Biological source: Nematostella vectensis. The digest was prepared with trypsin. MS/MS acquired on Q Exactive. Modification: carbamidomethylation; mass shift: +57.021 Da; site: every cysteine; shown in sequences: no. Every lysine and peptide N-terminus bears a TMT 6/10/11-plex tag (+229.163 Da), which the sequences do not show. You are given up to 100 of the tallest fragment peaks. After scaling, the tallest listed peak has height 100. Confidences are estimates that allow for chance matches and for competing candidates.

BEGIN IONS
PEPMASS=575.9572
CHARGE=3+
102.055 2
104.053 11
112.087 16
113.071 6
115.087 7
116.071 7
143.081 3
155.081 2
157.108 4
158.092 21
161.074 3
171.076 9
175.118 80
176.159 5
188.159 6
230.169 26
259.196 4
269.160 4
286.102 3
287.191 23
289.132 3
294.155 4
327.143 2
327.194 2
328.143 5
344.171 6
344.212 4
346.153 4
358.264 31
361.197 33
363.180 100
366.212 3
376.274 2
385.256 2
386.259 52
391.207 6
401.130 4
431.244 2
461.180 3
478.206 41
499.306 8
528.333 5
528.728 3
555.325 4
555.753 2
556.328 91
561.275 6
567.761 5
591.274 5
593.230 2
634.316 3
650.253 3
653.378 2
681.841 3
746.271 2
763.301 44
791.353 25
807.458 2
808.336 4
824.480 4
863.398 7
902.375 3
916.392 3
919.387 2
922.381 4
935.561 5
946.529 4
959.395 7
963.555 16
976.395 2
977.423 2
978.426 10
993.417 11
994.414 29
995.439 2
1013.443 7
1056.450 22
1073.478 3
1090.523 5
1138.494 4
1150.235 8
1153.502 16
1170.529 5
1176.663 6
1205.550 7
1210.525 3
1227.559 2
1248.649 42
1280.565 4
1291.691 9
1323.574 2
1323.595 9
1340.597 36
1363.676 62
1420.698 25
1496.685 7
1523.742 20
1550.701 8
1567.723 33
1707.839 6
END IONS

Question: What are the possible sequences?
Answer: GVP(+15.99)GPPGRP(+15.99)GDDGMR (90%)

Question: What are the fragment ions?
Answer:
104.053,immonium M
112.087,immonium R-NH3
143.081,internal P(+15.99)G-CO
155.081,internal GP
157.108,y1-H2O
158.092,y1-NH3
171.076,internal P(+15.99)G
175.118,y1
230.169,intact tag
259.196,a1
286.102,internal P(+15.99)GD
287.191,b1
289.132,y2-NH3
346.153,y3-NH3
358.264,a2
363.180,y3
386.259,b2
401.130,internal P(+15.99)GDD
461.180,y4-NH3
478.206,y4
499.306,b3
528.333,a4
528.728,y10-NH3++
556.328,b4
593.230,y5
650.253,y6
653.378,b5
746.271,y7-NH3
763.301,y7
807.458,b7
902.375,y8-NH3
935.561,a8
946.529,b8-NH3
959.395,y9-NH3
963.555,b8
1056.450,y10-NH3
1073.478,y10
1153.502,y11-NH3
1170.529,y11
1210.525,y12-NH3
1227.559,y12
1248.649,b11
1323.574,y13-NH3
1340.597,y13
1363.676,b12
1420.698,b13

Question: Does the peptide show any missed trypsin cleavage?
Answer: Missed cleavages: none.

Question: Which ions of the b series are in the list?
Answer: b1, b2, b3, b4, b5, b7, b8, b11, b12 and b13.

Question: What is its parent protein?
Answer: Fibrillar collagen NC1 domain-containing protein (NEMVEDRAFT_v1g205652, A7S288), residues 719 to 733.